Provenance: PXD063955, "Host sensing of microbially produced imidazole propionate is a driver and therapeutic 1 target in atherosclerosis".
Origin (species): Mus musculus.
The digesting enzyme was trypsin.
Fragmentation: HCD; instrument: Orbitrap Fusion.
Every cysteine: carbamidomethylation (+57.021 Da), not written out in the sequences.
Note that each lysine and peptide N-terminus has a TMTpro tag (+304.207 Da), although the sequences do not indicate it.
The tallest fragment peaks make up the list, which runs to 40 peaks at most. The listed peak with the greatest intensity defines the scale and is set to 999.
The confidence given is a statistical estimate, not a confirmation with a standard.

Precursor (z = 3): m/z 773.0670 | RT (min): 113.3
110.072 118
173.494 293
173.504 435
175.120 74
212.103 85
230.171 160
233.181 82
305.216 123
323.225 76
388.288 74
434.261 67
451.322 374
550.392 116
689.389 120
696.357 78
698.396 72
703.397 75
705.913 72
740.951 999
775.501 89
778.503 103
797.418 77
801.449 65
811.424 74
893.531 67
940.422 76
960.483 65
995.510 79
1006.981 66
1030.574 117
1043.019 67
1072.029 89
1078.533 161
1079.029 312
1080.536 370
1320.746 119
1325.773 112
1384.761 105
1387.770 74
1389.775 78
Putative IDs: {"EFDEDAEDRLVNEK": "90%"}
Theoretical neutral mass: 2316.1731 Da; Precursor mass error: +2.6 ppm; Explained intensity: 16%; Backbone bonds with an ion: 4 of 13; From protein: Septin-9 (Septin9, Q80UG5)
Peak identities:
110.072 118 ?
173.494 293 ?
173.504 435 ?
175.120 74 ?
212.103 85 ?
230.171 160 ?
233.181 82 ?
305.216 123 whole tag
323.225 76 ?
388.288 74 ?
434.261 67 b1
451.322 374 y1
550.392 116 ?
689.389 120 y9++
696.357 78 b3
698.396 72 ?
703.397 75 ?
705.913 72 ?
740.951 999 ?
775.501 89 ?
778.503 103 ?
797.418 77 ?
801.449 65 ?
811.424 74 y11++
893.531 67 ?
940.422 76 b5
960.483 65 ?
995.510 79 ?
1006.981 66 ?
1030.574 117 ?
1043.019 67 ?
1072.029 89 ?
1078.533 161 ?
1079.029 312 ?
1080.536 370 ?
1320.746 119 ?
1325.773 112 ?
1384.761 105 ?
1387.770 74 ?
1389.775 78 ?